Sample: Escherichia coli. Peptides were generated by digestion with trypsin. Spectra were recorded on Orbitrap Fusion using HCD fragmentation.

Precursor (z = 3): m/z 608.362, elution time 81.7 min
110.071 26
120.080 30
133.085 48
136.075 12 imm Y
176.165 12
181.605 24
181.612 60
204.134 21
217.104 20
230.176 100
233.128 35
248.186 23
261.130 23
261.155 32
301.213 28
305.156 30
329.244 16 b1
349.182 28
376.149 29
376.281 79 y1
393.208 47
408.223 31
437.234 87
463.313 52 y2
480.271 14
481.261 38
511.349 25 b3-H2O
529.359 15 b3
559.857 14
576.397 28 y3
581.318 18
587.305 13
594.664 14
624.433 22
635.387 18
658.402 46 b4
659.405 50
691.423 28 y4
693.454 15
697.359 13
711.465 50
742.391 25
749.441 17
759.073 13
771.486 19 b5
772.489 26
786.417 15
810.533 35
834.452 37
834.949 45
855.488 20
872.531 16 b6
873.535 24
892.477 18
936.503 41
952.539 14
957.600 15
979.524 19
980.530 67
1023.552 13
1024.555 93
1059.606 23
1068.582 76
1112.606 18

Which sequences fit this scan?
[TMT6plex]-VTVELTPYDLSK[TMT6plex]
Match probability: 99%
Competing matches: none close

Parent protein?
Translation initiation factor IF-1 (infA, P69224), residues 53 to 64.

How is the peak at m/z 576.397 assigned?
The ion y3 accounts for m/z 576.397: the last 3 residues (LSK), charge 1+.

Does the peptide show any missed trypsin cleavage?
Count: 0.

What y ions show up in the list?
y1, y2, y3 and y4.